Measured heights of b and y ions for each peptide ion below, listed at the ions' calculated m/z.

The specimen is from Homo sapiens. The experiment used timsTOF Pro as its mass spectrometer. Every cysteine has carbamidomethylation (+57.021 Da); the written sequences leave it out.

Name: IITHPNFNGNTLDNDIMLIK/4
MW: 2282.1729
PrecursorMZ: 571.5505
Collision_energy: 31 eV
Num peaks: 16
373.281 44 y3
465.282 31 b4
504.321 66 y4
554.780 45 b10^2+
605.304 91 b11^2+
617.405 100 y5
676.378 32 b6
732.432 32 y6
823.446 64 b7
846.475 35 y7
961.502 78 y8
994.510 29 b9
1074.586 50 y9
1108.553 40 b10
1175.634 60 y10
1209.601 37 b11

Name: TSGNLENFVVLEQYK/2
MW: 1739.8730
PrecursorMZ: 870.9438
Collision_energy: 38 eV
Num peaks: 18
310.176 26 y2
360.151 25 b4
438.235 55 y3
473.235 45 b5
567.277 100 y4
602.278 63 b6
680.361 95 y5
716.321 26 b7
779.430 60 y6
863.389 9 b8
878.498 27 y7
962.458 24 b9
1025.567 27 y8
1061.526 10 b10
1139.609 29 y9
1174.610 23 b11
1268.652 10 y10
1303.653 14 b12

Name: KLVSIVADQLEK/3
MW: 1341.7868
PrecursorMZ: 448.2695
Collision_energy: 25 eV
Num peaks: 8
276.155 68 y2
341.255 58 b3
428.287 42 b4
541.371 100 b5
632.325 69 y5
640.439 35 b6
703.362 41 y6
802.430 48 y7

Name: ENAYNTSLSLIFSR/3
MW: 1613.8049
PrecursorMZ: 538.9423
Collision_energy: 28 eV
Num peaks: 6
262.151 41 y2
522.303 19 y4
635.388 100 y5
686.367 28 y12^2+
980.432 24 b9
1093.516 26 b10

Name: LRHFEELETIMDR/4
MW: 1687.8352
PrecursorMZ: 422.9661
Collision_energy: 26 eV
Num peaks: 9
342.185 100 b5^2+
406.706 41 b6^2+
407.251 21 b3
421.186 45 y3
463.248 48 b7^2+
635.318 6 y5
683.362 16 b5
812.405 7 b6
925.489 38 b7

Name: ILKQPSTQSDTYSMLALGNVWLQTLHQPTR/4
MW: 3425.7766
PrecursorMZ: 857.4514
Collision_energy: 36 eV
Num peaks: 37
355.270 47 b3
373.219 100 y3
483.329 38 b4
492.280 45 b9^2+
501.278 52 y4
580.382 33 b5
600.317 31 b11^2+
638.337 62 y5
640.349 48 y10^2+
667.414 55 b6
681.849 54 b12^2+
689.883 42 y11^2+
725.365 43 b13^2+
746.905 56 y12^2+
751.421 17 y6
768.461 15 b7
775.415 90 y13^2+
790.885 31 b14^2+
831.957 50 y14^2+
847.427 35 b15^2+
852.469 32 y7
867.476 60 y15^2+
882.945 45 b16^2+
896.520 34 b8
924.018 49 y16^2+
980.527 29 y8
983.552 31 b9
989.538 47 y17^2+
1033.054 47 y18^2+
1093.611 11 y9
1098.579 22 b10
1199.627 32 b11
1266.139 38 y22^2+
1279.691 38 y10
1362.690 22 b12
1549.823 4 y13
1580.762 14 b14

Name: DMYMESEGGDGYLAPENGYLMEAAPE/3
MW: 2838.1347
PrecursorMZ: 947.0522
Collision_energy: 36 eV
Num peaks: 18
245.113 91 y2
316.150 56 y3
387.187 100 y4
410.138 67 b3
516.230 82 y5
541.179 66 b4
647.271 8 y6
670.221 80 b5
760.355 41 y7
886.296 43 b7
943.317 33 b8
980.439 54 y9
1094.482 45 y10
1172.387 56 b11
1320.578 32 y12
1335.450 46 b12
1448.534 22 b13
1519.572 10 b14

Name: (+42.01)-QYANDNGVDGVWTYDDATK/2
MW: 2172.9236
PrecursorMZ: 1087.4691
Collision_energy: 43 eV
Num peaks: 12
405.177 71 b3
434.225 80 y4
549.251 100 y5
634.247 39 b5
712.315 9 y6
748.290 65 b6
805.311 77 b7
813.362 43 y7
904.380 58 b8
999.442 56 y8
1155.532 39 y10
1270.559 38 y11

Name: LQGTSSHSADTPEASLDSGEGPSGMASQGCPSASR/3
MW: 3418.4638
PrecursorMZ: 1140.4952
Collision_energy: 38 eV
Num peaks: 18
400.219 28 b4
517.273 42 y5
574.283 36 b6
677.304 32 y6
696.803 47 y14^2+
734.325 46 y7
735.329 100 b15^2+
791.871 16 b16^2+
849.384 62 b17^2+
861.862 23 y18^2+
869.411 44 b9
949.416 31 y9
975.918 54 y20^2+
985.932 39 b20^2+
1020.453 40 y10
1085.486 13 b11
1106.485 58 b23^2+
1134.996 76 b24^2+

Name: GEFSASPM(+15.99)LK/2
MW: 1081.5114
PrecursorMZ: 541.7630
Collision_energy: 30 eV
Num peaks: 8
334.140 55 b3
407.232 45 y3
421.172 38 b4
504.285 100 y4
591.317 71 y5
662.354 68 y6
749.386 85 y7
896.455 50 y8

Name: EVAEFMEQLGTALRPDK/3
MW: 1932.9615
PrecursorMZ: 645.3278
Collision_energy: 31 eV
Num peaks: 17
350.211 7 y6^2+
485.788 72 y9^2+
515.294 44 y4
576.266 28 b5
614.338 100 y11^2+
628.378 49 y5
679.858 71 y12^2+
699.415 55 y6
707.307 10 b6
753.393 35 y13^2+
800.462 8 y7
817.914 48 y14^2+
853.433 55 y15^2+
857.484 60 y8
970.568 29 y9
1077.492 38 b9
1098.627 24 y10

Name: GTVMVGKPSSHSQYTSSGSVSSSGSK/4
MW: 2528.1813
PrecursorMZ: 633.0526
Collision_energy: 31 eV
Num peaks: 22
258.145 32 b3
291.166 90 y3
326.169 44 y7^2+
378.198 36 y4
389.185 41 b4
465.230 35 y5
488.254 52 b5
552.262 100 y6
584.793 33 b12^2+
648.822 100 b13^2+
651.331 53 y7
681.313 87 y14^2+
738.363 35 y8
780.877 38 b15^2+
795.384 20 y9
824.393 44 b16^2+
867.909 67 b17^2+
882.416 24 y10
896.420 45 b18^2+
939.936 62 b19^2+
969.448 29 y11
1296.636 15 b13

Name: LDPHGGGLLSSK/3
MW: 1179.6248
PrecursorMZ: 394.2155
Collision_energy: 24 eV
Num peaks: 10
229.118 50 b2
321.177 76 y3
428.238 85 y9^2+
434.261 56 y4
463.230 34 b4
476.764 54 y10^2+
634.294 56 b7
661.388 34 y7
718.409 100 y8
855.468 28 y9